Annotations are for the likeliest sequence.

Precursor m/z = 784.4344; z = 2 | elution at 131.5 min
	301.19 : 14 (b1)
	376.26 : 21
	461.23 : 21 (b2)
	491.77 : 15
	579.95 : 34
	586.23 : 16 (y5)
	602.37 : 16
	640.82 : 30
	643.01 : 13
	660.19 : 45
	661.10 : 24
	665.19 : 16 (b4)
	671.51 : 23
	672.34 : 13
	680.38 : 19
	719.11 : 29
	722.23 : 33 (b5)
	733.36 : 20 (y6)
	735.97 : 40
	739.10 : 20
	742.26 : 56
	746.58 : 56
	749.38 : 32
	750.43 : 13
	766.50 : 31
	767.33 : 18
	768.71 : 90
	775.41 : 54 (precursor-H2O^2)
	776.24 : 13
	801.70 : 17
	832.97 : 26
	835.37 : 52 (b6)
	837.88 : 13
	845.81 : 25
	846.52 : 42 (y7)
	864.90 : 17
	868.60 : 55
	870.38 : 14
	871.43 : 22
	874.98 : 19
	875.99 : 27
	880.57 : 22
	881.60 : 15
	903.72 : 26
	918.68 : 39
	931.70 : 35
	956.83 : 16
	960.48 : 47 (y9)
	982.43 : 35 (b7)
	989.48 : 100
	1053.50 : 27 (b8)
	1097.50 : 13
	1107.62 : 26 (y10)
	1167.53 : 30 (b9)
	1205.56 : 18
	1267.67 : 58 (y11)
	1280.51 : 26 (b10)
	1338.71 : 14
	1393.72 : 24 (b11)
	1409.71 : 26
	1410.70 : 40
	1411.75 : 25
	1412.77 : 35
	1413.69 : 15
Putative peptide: [+229.1629]-AC[+57.0215]FGGLFANLIR
Reliability: 0.99
Modified residues: a TMT 6/10/11-plex tag on the N-terminus and carbamidomethylation on C2 | Formula: C69[13C]4H115N18[15N]O17S | Precursor mass error: -0.1 ppm | Intensity explained: 29% | Cleavages seen: 11 of 11 | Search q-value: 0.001 | Protein: Dual E2 ubiquitin-conjugating enzyme/E3 ubiquitin-protein ligase BIRC6 (Birc6, O88738) | Protein positions: 2914-2925 | Taxon: Mus musculus | Neutral mass: 1566.854 Da | Residues the ladder does not order: none

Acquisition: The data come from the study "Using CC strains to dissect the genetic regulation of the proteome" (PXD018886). The sample derives from Mus musculus. Sample details: material: liver; strain: Collaborative Cross inbred strains (mixed); mixed: 10 Collaborative Cross mice of both sexes plus pooled reference channel. Proteins were proteolysed with trypsin. MS instrument: Orbitrap Fusion Lumos | fragmentation: CID. Expect fragment mass errors of up to 0.5 m/z.